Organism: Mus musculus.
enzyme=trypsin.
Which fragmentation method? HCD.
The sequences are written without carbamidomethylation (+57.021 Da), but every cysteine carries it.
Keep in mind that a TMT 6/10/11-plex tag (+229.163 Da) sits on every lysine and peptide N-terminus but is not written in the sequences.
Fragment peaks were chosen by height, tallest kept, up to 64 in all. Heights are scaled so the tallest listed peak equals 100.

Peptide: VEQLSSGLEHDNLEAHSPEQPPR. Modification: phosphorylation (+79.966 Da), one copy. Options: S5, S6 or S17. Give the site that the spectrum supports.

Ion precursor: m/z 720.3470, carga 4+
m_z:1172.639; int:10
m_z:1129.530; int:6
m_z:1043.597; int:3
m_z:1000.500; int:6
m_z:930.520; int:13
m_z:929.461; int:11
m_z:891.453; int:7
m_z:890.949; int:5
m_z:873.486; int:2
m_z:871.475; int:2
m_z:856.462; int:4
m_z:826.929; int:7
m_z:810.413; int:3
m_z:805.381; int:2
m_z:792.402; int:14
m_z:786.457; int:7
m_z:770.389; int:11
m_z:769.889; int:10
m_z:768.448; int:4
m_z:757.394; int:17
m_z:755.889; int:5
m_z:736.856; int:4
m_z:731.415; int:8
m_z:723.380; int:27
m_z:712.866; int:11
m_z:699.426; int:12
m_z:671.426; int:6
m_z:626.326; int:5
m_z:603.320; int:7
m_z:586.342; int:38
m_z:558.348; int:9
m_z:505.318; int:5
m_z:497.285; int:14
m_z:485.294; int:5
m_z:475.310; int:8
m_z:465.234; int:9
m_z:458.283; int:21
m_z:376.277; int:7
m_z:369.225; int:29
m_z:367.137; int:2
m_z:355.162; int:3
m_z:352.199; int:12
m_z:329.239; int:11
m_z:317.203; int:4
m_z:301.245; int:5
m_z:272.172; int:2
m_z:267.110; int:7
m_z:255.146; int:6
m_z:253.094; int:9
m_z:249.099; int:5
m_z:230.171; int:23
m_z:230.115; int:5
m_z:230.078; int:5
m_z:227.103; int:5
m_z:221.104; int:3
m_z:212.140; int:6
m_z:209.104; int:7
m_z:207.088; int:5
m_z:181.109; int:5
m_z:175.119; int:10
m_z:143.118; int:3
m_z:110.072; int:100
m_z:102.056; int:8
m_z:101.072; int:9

Compatible with b11^2 at 712.866, b7 at 930.520 and b9 at 1172.639: S17. Not compatible: S6. Looking at b11^2 at 712.866, b7 at 930.520 and b9 at 1172.639, the match is with S17, not with S5. The location is S17: VEQLSSGLEHDNLEAHS(+79.97)PEQPPR.

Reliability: high
Labelled peaks: imm. H = 110.072, b3 = 586.342, y3 = 369.225, y6 = 723.380, whole tag = 230.171, b2 = 458.283, y7-98 = 792.402, y4 = 497.285, b7 = 930.520, y3-17 = 352.199, b4 = 699.426, y8-98 = 929.461, b12^2 13C = 770.389, b1 = 329.239, b11^2 = 712.866, b9 = 1172.639, y1 = 175.119, b12^2 = 769.889, y8-98^2 = 465.234, int HD = 253.094, a3 = 558.348, imm. Q = 101.072, imm. E = 102.056, int EH = 267.110, b14^2 13C = 891.453, b5 = 786.457, int AH = 209.104, y9-98 = 1000.500, y2-17 = 255.146, a4 = 671.426, y5 = 626.326, b14^2 = 890.949, int PE = 227.103, int EH-18 = 249.099, int AH-28 = 181.109, int DN = 230.078, a1 = 301.245, b6-17 = 856.462, b5-18 = 768.448, b8 = 1043.597, int PEQ = 355.162, y2 = 272.172, b6 = 873.486, int HDN = 367.137